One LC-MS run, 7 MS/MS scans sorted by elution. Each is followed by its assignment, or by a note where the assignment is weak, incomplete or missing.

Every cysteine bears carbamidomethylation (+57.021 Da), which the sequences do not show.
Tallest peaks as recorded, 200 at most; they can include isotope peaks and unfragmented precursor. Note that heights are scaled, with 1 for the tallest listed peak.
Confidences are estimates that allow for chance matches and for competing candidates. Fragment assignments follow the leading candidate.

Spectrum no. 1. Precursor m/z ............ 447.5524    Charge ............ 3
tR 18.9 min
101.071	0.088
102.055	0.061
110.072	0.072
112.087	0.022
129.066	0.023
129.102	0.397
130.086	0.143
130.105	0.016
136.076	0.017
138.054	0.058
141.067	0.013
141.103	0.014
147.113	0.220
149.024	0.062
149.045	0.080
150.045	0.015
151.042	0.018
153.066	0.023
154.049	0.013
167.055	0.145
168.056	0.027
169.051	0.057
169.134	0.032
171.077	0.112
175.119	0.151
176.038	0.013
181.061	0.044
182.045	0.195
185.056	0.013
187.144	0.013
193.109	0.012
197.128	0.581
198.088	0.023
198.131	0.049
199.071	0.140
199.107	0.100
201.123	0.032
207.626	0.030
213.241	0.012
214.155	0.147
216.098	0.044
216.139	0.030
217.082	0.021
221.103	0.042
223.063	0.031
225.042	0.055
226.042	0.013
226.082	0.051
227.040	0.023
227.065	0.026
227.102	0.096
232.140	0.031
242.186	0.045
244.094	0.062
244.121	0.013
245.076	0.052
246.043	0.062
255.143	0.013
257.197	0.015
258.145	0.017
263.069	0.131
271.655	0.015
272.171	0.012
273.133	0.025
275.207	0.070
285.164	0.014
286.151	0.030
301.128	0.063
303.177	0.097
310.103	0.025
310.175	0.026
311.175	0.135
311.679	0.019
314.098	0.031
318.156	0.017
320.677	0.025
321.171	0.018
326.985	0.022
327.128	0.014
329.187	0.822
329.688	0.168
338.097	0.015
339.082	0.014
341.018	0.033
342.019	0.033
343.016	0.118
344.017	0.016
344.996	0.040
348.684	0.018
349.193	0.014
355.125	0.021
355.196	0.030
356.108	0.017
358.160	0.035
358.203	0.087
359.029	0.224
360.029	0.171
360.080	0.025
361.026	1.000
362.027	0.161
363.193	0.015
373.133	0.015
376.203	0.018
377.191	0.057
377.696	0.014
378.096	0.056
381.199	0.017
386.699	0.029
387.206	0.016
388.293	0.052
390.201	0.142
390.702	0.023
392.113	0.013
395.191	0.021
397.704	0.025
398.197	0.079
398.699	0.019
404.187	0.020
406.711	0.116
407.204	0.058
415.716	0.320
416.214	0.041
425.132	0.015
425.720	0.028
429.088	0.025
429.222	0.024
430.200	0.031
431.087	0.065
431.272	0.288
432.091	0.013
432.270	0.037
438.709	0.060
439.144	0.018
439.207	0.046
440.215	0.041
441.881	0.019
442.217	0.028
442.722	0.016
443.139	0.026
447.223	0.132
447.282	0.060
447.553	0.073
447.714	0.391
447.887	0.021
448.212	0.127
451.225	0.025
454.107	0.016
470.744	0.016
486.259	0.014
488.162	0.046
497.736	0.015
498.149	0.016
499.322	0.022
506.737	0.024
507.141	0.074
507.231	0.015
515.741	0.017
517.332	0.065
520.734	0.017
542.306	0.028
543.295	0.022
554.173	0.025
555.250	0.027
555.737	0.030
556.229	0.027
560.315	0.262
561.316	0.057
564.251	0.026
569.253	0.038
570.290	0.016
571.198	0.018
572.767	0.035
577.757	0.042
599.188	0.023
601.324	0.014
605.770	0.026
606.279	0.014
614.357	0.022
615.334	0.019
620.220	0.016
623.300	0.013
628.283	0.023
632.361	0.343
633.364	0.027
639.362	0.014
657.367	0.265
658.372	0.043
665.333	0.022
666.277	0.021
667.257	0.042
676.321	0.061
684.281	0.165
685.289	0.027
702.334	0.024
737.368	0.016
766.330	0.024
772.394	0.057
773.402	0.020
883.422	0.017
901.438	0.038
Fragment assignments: no assignments
Proposed sequence: unknown
Part of the spectrum fits: DM[+15.9949]DELKK (2+, m/z 447.71): y(1) 147.113, b(2) 263.069, y(2) 275.207, b(3) 378.096, y(3) 388.293, b(4) 507.141, y(4) 517.332, b(5) 620.220, y(5) 632.361

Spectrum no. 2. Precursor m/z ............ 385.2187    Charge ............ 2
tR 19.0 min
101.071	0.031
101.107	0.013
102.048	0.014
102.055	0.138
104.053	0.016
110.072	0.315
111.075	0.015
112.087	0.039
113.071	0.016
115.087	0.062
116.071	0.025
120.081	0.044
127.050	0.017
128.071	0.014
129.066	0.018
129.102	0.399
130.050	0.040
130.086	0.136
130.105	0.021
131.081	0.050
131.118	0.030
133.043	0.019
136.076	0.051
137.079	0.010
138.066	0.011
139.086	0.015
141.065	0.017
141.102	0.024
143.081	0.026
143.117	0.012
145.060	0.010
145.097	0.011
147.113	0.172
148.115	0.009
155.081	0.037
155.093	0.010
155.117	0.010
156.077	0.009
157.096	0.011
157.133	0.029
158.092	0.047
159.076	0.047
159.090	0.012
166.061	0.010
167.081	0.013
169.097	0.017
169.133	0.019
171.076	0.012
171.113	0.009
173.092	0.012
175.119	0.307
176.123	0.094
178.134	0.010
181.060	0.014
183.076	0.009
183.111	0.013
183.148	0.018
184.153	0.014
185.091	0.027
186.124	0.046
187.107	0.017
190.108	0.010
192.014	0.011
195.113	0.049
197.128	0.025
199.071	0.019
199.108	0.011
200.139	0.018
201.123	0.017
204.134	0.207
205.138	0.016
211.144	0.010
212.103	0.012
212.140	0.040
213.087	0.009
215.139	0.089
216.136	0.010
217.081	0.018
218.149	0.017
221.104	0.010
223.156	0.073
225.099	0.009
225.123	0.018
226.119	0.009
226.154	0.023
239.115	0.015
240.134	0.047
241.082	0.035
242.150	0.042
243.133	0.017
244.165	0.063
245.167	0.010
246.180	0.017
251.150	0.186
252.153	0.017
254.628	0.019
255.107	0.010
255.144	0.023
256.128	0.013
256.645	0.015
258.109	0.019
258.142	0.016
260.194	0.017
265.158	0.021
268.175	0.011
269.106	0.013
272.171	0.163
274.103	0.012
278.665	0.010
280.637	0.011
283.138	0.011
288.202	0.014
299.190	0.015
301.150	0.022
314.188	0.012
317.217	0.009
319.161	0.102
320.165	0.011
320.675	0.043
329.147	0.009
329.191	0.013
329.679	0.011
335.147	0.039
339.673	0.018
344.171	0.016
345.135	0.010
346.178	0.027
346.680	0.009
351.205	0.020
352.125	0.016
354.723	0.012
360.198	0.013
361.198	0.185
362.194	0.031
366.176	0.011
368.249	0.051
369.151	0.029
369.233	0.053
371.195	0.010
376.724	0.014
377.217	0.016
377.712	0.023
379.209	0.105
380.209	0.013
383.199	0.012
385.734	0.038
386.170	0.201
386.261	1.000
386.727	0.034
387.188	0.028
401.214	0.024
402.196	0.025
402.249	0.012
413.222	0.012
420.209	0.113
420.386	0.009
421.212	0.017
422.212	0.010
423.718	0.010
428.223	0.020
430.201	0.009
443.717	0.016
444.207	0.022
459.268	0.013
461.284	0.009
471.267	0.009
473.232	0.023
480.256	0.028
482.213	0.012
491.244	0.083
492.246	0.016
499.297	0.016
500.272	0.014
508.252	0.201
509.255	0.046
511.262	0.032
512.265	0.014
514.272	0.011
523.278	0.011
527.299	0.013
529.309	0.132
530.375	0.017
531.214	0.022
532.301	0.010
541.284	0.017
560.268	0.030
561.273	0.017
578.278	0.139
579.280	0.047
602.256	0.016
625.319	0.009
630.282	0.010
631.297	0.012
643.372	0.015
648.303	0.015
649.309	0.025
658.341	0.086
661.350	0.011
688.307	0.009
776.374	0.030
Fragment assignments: no assignments
Proposed sequence: no peptide assigned

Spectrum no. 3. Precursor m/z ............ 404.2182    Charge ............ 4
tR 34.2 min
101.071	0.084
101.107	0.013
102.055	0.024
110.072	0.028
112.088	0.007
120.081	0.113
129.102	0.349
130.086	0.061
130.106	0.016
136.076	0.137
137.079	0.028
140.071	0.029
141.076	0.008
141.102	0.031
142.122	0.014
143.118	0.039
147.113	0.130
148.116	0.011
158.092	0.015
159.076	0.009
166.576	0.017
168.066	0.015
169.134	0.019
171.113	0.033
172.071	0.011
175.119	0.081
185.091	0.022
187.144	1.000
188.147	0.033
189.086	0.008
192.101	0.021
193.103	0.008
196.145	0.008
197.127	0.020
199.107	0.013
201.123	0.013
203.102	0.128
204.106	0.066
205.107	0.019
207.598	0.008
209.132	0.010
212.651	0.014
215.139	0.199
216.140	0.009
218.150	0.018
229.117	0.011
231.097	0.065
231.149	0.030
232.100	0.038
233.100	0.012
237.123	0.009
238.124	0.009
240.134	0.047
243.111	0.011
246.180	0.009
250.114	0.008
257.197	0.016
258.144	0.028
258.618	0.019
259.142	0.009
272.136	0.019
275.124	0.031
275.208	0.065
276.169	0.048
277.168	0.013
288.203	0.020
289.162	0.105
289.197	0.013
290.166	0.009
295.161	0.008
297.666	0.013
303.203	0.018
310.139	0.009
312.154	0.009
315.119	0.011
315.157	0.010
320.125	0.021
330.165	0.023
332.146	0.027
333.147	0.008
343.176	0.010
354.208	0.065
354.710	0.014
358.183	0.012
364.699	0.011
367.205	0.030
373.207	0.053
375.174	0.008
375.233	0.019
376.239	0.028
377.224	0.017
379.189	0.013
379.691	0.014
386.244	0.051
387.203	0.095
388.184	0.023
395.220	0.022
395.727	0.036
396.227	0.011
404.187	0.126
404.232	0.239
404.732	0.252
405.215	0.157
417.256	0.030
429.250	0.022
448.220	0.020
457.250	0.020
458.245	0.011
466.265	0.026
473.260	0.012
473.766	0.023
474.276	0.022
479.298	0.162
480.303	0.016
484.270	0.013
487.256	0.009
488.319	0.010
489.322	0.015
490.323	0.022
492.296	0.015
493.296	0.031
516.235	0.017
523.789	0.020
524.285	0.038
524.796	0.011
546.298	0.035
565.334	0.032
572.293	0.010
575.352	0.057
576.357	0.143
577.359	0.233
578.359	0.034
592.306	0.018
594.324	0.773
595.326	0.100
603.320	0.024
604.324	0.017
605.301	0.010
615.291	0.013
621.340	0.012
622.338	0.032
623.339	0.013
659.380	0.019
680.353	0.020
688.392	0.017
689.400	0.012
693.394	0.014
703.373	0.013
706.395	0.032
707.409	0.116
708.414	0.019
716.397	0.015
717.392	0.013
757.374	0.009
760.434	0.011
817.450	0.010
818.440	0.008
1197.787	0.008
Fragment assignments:
147.113	y(1) +K
275.208	y(2) +K
594.324	y(5) +FGD
297.666	y(5)++
707.409	y(6) +L
354.208	y(6)++
215.139	b(2) +TL
330.165	b(3) +D
129.102	y(1)-H2O
130.086	y(1)-NH3
257.197	y(2)-H2O
373.207	y(3)-NH3
429.250	y(4)-H2O
197.127	b(2)-H2O
312.154	b(3)-H2O
187.144	a(2)
201.123	LD-CO internal
229.117	LD internal
320.125	FGD internal
448.220	FGDK internal
101.107	Imm-K
120.081	Imm-F
130.106	y(1)-H2O iso1
148.116	y(1) iso1
188.147	a(2) iso1
216.140	b(2) iso1
354.710	y(6)++ iso1
595.326	y(5) iso1
708.414	y(6) iso1
Proposed sequence: TLDAFSSGKLFGDKK
Match confidence: good

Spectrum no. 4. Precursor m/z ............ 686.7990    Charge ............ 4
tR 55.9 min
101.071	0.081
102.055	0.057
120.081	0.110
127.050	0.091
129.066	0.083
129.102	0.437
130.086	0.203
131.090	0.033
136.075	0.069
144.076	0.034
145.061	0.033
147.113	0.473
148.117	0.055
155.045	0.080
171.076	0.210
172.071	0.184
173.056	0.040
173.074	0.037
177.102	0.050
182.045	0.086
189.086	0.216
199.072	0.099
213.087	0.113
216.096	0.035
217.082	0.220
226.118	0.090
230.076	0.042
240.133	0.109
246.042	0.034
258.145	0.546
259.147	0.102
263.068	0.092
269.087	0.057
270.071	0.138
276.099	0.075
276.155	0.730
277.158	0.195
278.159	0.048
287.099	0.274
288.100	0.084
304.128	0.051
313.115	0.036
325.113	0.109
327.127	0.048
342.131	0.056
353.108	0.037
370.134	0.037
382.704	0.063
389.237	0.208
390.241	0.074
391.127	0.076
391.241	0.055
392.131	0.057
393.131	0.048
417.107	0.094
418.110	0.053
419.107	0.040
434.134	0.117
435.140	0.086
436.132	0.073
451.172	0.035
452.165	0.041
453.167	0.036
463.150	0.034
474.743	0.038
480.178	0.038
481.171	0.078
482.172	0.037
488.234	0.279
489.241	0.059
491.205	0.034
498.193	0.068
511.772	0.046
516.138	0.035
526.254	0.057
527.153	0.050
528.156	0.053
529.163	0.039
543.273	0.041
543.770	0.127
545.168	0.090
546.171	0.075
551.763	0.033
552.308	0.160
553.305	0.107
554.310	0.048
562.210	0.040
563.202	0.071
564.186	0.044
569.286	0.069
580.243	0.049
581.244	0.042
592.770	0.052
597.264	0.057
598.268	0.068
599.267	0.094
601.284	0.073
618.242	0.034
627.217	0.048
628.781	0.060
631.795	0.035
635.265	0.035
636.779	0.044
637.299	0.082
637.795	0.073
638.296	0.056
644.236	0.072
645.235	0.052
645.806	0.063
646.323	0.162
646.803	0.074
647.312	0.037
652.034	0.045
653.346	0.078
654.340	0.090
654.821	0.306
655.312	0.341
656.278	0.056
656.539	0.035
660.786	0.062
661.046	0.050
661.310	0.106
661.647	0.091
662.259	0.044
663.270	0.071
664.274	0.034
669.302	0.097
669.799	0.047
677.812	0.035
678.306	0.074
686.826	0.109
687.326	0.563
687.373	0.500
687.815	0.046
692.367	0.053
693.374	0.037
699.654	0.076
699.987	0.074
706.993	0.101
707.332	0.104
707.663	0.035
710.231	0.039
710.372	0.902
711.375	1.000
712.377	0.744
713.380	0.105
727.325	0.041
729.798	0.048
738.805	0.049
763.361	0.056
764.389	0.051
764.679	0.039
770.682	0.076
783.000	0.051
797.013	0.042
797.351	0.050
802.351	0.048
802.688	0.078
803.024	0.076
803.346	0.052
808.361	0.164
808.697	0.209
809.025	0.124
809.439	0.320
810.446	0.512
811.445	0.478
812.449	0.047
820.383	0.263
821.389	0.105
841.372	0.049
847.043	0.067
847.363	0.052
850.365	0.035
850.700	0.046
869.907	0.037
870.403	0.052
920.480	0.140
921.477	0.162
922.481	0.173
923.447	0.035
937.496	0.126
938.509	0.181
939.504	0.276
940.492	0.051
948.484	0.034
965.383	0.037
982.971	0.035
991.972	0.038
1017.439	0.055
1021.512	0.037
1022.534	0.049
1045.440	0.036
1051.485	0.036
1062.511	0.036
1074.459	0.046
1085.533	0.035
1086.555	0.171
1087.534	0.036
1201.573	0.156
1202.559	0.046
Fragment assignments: no assignments
Proposed sequence: no peptide assigned
Part of the spectrum fits: GNDM[+15.9949]QVGTYIEK (2+, m/z 685.82): y(1) 147.113, b(2) 172.071, y(2) 276.155, b(3) 287.099, y(3) 389.237, b(4) 434.134, y(5) 653.346, y(6) 710.372, y(7) 809.439, y(8) 937.496

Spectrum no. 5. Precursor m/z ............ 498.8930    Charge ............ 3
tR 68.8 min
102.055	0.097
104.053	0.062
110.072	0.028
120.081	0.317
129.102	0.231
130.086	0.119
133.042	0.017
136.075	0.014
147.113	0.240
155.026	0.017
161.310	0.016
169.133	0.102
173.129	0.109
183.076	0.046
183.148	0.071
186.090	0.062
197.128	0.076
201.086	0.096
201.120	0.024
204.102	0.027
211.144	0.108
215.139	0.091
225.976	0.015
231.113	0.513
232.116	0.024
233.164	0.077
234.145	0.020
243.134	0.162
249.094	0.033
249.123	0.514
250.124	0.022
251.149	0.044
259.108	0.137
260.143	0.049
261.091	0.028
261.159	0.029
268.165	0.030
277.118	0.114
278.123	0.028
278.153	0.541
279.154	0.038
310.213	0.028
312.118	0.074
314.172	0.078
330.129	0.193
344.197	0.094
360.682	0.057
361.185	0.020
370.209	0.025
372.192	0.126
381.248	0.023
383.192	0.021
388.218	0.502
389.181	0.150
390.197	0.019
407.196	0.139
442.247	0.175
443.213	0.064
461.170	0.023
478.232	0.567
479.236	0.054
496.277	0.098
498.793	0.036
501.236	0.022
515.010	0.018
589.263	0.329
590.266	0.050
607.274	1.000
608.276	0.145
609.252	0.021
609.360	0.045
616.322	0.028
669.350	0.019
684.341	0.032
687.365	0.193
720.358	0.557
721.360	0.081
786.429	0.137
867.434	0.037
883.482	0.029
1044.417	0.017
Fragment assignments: no assignments
Proposed sequence: unidentified
Part of the spectrum fits: LPVALDPGSK (2+, m/z 498.79): y(1) 147.113, b(2) 211.144, y(2) 234.145, b(3) 310.213, b(4) 381.248, y(4) 388.218, b(6) 609.360, y(7) 687.365

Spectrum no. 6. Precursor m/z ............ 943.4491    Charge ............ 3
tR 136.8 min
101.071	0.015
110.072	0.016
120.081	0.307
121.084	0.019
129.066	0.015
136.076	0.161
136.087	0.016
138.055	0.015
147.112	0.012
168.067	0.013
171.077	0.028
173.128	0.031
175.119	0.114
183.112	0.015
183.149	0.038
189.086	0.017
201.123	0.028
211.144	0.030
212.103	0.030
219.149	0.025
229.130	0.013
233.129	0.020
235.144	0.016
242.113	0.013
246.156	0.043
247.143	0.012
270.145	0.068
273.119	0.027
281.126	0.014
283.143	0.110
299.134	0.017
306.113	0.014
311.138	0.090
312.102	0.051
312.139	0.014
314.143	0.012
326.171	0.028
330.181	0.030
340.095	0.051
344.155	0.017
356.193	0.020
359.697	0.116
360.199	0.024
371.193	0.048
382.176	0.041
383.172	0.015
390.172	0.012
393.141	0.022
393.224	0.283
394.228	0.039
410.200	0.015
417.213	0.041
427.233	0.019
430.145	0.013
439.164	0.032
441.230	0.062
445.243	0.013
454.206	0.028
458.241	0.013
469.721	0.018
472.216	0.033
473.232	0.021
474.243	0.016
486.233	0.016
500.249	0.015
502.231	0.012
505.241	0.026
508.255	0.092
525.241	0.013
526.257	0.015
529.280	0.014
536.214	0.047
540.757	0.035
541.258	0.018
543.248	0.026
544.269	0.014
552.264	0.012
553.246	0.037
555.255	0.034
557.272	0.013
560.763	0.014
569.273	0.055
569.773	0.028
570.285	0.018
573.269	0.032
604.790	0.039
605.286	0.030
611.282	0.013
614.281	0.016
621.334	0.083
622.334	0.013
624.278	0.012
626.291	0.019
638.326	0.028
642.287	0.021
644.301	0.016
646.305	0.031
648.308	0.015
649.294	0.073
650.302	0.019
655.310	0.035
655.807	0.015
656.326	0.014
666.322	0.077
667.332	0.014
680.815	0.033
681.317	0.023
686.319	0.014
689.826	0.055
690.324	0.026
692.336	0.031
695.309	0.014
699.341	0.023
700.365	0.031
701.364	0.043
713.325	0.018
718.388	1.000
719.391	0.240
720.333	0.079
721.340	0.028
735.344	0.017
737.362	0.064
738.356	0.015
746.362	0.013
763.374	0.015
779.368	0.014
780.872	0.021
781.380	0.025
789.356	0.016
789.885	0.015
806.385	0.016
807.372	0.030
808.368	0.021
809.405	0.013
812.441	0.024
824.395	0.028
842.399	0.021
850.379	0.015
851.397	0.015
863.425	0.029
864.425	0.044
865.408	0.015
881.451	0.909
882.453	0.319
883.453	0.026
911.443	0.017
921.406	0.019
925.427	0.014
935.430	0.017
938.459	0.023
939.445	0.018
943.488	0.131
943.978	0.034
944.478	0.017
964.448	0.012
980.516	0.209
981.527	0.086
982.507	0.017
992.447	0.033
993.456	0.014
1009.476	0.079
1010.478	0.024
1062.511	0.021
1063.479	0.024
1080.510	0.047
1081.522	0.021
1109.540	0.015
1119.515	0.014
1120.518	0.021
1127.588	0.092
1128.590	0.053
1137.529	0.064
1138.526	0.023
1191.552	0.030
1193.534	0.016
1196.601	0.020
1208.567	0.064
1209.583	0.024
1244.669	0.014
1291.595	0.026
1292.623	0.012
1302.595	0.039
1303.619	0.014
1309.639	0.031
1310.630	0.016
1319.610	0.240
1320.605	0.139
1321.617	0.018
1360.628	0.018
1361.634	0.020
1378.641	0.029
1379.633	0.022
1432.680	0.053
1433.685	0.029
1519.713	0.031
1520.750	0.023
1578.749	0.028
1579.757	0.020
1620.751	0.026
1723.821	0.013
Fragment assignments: no assignments
Proposed sequence: unassigned

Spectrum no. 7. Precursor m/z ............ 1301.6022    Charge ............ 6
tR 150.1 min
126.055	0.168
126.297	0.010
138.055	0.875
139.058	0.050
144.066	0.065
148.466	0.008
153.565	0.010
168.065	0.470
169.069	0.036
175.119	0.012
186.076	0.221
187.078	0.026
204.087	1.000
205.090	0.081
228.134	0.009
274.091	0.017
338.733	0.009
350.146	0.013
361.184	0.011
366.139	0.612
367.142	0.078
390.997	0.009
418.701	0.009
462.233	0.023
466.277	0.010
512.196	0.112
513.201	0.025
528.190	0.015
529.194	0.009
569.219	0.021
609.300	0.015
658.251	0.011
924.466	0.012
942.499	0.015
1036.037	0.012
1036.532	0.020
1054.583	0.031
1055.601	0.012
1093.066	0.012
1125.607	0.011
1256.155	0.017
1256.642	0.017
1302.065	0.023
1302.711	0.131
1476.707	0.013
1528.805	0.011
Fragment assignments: no assignments
Proposed sequence: unknown

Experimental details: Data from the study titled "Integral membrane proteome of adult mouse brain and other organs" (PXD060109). Source species: Mus musculus. Recorded for this sample: genotype: wild type; material: kidney; extract: integral membrane fraction (carbonate-extracted); time: adult. Enzymatic digestion was performed using trypsin.